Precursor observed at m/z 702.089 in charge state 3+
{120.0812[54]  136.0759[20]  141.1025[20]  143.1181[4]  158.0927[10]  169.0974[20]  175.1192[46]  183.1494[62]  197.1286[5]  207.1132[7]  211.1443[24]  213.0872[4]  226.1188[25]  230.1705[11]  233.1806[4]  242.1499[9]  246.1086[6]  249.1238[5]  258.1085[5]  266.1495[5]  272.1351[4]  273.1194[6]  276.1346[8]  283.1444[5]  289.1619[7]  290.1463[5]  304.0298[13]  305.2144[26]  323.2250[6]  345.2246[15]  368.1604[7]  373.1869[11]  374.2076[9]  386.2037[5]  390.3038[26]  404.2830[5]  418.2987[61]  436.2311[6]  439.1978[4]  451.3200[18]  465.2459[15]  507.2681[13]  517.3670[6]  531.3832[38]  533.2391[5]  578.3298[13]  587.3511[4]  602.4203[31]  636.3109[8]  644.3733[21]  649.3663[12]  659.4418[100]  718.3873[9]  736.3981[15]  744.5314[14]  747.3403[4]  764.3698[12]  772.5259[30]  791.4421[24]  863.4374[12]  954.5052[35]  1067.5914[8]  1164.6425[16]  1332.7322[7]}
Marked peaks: b4 (659.44), internal IP-CO (183.15), b1 (418.30), Imm-F (120.08), y1 (175.12), b2 (531.38), y8 (954.51), b3 (602.42), b5 (772.53), a1 (390.30), cleaved tag (305.21), internal IP (211.14), y7 (791.44), y6 (644.37), internal PA-CO (141.10), Imm-Y (136.08), internal PA (169.10), y10 (1164.64), a5 (744.53), y1-NH3 (158.09), internal PIY (374.21), internal LAG (242.15), internal FGA (276.13), y9 (1067.59), internal YFG (368.16), y12 (1332.73), y2-NH3 (273.12), y2 (290.15), y3-NH3 (386.20), internal PAP (266.15), internal YFGA (439.20), y2-H2O (272.14), y5 (587.35)
Peptide: [+304.2071]-ILAGIPAPIYFGALIDR
Certainty: 0.99
Molecular formula: C95[13C]7H163N21[15N]2O24
Share of listed intensity explained: 73%
Bond coverage: 13 of 16
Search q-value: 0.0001
From protein: Solute carrier organic anion transporter family member 1A4 (Slco1a4, O35913)
Species: Rattus norvegicus
Measured neutral mass: 2103.245 Da
Residues the ladder does not order: P6-A7, A13-I15

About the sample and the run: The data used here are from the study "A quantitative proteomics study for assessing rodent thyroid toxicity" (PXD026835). Sampled organism(s): Rattus norvegicus. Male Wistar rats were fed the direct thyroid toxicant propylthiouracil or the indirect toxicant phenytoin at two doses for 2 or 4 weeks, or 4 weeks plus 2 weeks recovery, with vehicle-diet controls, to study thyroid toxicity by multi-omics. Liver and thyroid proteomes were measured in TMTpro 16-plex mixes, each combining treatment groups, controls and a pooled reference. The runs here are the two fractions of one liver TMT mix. Experimental condition: strain: Wistar (RjHan:WI), male; material: liver; fraction: 2. Proteins were digested with trypsin. The instrument in this experiment was Q Exactive HF; ions were fragmented by HCD.